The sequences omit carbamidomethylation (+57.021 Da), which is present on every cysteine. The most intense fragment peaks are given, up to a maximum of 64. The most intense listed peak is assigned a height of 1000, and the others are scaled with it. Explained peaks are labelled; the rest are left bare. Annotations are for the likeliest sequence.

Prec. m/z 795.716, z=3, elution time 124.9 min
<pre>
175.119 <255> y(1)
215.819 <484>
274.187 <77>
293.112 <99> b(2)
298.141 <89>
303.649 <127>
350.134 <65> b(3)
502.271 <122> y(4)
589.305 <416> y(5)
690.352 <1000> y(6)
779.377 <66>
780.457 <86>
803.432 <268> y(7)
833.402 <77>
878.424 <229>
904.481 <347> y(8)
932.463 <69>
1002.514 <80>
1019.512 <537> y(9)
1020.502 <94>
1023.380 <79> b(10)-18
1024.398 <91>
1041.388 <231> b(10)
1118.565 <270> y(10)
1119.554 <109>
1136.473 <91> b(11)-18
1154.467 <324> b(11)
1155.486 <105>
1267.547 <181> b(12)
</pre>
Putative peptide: YEGFGPN(deam)GSMIIVDTLTSNVNR
Conf.: fairly confident
Chemical formula: C103H161N27O36S
Calculated monoisotopic mass: 2384.1318 Da
Intensity explained: 71%
Cleavages seen: 12 of 21
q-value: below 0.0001
Source protein: Probable transcriptional regulatory protein SMU_1789c (SMU_1789c, Q8DSJ4)
Taxon: Streptococcus mutans
Neutral mass: 2384.126 Da

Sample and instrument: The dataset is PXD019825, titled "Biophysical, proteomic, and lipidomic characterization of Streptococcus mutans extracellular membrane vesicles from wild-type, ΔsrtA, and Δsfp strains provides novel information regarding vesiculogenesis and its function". Sample source (organism): Streptococcus mutans serotype C. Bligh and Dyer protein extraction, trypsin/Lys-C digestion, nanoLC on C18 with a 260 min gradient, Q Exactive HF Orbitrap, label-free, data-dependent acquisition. Conditions of this sample: material: cytoplasmic membrane; medium: Terleckyj defined medium; genotype: sfp deletion. Protease for the digest: trypsin. For these measurements the instrument was Q Exactive HF.